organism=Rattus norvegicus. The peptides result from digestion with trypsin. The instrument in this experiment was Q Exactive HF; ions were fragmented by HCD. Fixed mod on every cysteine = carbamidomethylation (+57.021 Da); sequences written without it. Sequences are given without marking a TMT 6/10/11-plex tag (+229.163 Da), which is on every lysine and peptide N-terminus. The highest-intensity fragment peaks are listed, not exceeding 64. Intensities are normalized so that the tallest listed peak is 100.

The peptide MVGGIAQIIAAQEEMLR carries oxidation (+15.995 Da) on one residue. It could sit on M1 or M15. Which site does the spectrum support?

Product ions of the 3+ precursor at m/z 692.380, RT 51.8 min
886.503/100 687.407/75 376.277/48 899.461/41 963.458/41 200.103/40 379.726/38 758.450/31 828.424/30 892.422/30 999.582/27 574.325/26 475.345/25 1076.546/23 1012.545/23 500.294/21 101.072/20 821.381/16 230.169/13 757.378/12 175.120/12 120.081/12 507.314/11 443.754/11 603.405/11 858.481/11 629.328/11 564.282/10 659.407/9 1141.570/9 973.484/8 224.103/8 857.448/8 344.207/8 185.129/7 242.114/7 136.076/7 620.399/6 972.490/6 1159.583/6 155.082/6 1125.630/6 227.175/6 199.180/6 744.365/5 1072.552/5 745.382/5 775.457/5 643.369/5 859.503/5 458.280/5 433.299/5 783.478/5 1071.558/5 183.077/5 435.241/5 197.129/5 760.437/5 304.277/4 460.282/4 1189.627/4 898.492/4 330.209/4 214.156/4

With the modification at M15, the peptide reads MVGGIAQIIAAQEEM[Oxidation]LR. A fit to b5 at 687.407, b7 at 886.503 and y8 at 963.458 is obtained with M15 and not with M1.

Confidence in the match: 0.99
Fragment annotation: y1 = 175.120 | y3 = 435.241 | y4 = 564.282 | y6 = 821.381 | y7 = 892.422 | y8 = 963.458 | y9 = 1076.546 | y10 = 1189.627 | b2 = 460.282 | b4 = 574.325 | b5 = 687.407 | b6 = 758.450 | b7 = 886.503 | b8 = 999.582 | y5-CH4SO = 629.328 | y7-CH4SO = 828.424 | y8-CH4SO = 899.461 | y9-CH4SO = 1012.545 | y10-CH4SO = 1125.630 | int. IA = 185.129 | int. II-CO = 199.180 | int. AQ = 200.103 | int. II = 227.175 | immonium Q = 101.072 | cleaved tag = 230.169